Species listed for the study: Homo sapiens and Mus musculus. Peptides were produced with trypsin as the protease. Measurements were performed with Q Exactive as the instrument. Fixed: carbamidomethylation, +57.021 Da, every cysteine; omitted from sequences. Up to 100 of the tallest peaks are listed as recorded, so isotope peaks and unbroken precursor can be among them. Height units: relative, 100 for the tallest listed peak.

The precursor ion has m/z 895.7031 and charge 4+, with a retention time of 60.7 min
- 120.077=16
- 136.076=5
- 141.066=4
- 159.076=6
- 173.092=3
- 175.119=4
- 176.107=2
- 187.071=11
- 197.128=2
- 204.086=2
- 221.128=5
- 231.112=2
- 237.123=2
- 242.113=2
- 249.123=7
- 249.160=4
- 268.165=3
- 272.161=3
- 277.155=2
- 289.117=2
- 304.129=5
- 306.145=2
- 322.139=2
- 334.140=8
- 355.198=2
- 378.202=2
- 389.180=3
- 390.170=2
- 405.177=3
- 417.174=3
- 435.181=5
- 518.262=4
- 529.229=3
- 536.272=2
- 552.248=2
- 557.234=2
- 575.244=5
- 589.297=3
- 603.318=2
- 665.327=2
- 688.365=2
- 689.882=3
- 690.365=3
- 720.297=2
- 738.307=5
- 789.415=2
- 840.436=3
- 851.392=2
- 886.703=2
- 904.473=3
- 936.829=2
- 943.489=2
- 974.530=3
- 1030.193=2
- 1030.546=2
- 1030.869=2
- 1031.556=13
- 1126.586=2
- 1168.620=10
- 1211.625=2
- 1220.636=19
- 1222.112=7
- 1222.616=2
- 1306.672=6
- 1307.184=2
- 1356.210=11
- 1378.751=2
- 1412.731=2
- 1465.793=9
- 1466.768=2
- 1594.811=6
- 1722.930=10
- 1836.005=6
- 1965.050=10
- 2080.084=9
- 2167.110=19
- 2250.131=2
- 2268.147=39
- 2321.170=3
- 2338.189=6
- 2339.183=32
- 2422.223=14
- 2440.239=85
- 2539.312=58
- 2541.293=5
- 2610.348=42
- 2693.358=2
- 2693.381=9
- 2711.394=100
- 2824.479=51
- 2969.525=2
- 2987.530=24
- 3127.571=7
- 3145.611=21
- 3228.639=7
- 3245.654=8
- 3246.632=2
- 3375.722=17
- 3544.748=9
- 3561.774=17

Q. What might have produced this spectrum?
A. {"GEFTGTYITAVTATSN[Deamidated]EIKESPLHGTQNTINKR": 0.95}

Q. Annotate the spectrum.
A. 136.076 immonium Y, 159.076 a2, 173.092 internal TA, 175.119 y1, 187.071 b2, 221.128 internal FT-CO, 231.112 internal FT-H2O, 249.123 internal FT, 249.160 internal YI-CO, 272.161 internal TAV, 277.155 internal YI, 304.129 internal GTY-H2O, 306.145 a3, 322.139 internal GTY, 334.140 b3, 378.202 internal TYI, 417.174 b4-H2O, 435.181 b4, 575.244 b6-H2O, 689.882 y12^2, 738.307 b7-H2O, 789.415 y14-NH3^2, 851.392 b8-H2O, 904.473 y25^3, 974.530 y8, 1030.193 y28^3, 1031.556 y9, 1168.620 y10, 1211.625 y22-H2O^2, 1220.636 y22^2, 1356.210 y25^2, 1378.751 y12, 1412.731 y26^2, 1465.793 y13, 1594.811 y14, 1722.930 y15, 1836.005 y16, 1965.050 y17, 2080.084 y18, 2167.110 y19, 2250.131 y20-H2O, 2268.147 y20, 2321.170 y21-H2O, 2339.183 y21, 2422.223 y22-H2O, 2440.239 y22, 2539.312 y23, 2610.348 y24, 2693.381 y25-H2O, 2711.394 y25, 2824.479 y26, 2969.525 y27-H2O, 2987.530 y27, 3127.571 y29-H2O, 3145.611 y29, 3228.639 y30-H2O, 3375.722 y31-H2O

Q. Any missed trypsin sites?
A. The number of missed sites is 2: after K19 and K32.